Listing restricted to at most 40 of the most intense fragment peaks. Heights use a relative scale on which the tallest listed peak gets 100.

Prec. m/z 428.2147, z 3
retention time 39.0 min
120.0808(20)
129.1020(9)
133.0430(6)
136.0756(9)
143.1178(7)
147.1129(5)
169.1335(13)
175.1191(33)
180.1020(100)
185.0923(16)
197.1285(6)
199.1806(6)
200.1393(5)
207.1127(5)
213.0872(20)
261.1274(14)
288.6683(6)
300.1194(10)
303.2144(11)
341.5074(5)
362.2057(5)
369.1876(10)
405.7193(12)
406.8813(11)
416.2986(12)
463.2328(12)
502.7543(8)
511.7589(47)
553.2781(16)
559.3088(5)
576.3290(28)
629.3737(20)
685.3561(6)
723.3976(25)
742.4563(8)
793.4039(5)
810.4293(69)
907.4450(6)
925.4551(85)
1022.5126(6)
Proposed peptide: IM(ox)PDSFC(cam)LKR (very high)
Elemental formula: C55H91N15O16S2
Calculated monoisotopic mass: 1281.6210 Da
Mass error: +1.0 ppm
Intensity explained: 70%
Cleavages seen: 8 of 9
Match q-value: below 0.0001
Ion assignments: y7 925.4551 | y6 810.4293 | y8^2+ 511.7589 | y1 175.1191 | y4 576.3290 | y5 723.3976 | internal PD 213.0872 | F immonium 120.0808 | internal PD-CO 185.0923 | b2 261.1274 | y7^2+ 463.2328 | y6^2+ 405.7193 | y3 416.2986 | precursor-CH4SO^3+ 406.8813 | y2 303.2144 | internal PDS 300.1194 | y8-H2O^2+ 502.7543 | y8 1022.5126 | y4^2+ 288.6683 | b2-CH4SO 197.1285 | y7-H2O 907.4450 | C(cam) immonium 133.0430 | y3-NH3^2+ 200.1393 | y4-NH3 559.3088 | y6-NH3 793.4039 | y5^2+ 362.2057 | y8^3+ 341.5074

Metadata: Origin (species): Toxoplasma gondii ME49. Digest: trypsin. The instrument in this experiment was Orbitrap Eclipse.